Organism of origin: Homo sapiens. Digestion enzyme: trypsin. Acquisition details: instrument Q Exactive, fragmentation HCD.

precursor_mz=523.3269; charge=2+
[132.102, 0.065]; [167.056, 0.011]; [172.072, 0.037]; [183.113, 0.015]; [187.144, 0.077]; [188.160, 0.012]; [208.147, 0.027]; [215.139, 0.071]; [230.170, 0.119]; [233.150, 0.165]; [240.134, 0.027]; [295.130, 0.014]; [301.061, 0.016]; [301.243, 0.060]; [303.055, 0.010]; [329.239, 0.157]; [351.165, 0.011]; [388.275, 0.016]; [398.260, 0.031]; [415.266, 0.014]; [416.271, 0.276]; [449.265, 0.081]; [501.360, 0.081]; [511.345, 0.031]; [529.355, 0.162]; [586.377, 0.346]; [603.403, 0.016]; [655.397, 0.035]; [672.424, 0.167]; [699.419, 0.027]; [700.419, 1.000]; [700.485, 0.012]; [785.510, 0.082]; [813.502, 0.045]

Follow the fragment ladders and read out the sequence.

For the precursor at m/z 523.3269 in charge state 2+, the neutral mass is 1044.639 Da.

b series, read from the N-terminus, beginning at a proton (1.007):
b1 329.239: +328.232 = V with the terminal +229.16
b2 416.271: +87.032 = S
b3 529.355: +113.084 = L/I
b4 586.377: +57.022 = G
b5 700.419: +114.042 = N
b6 813.502: +113.083 = L/I
Subtract the last b ion from the whole peptide (MH+, less water): 214.13 = possibly L/I + T (order not shown)

Reading, N- to C-terminus: (+229.16)-VSLGNL(214.13 Da) (unresolved stretches are given as masses). Any L could be I.

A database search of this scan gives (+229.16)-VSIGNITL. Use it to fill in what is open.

214.13 Da is TL, whose residues add up to 214.132.
Total: 1044.638 Da calculated, 1044.639 Da from the precursor.

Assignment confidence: high, 99%
Marked peaks: 700.419: b5 | 586.377: b4 | 416.271: b2 | 672.424: a5 | 233.150: y2 | 529.355: b3 | 329.239: b1 | 230.170: cleaved tag | 785.510: a6 | 501.360: a3 | 215.139: y2-H2O | 132.102: y1 | 301.243: a1 | 813.502: b6 | 172.072: int. GN | 398.260: b2-H2O | 511.345: b3-H2O | 388.275: a2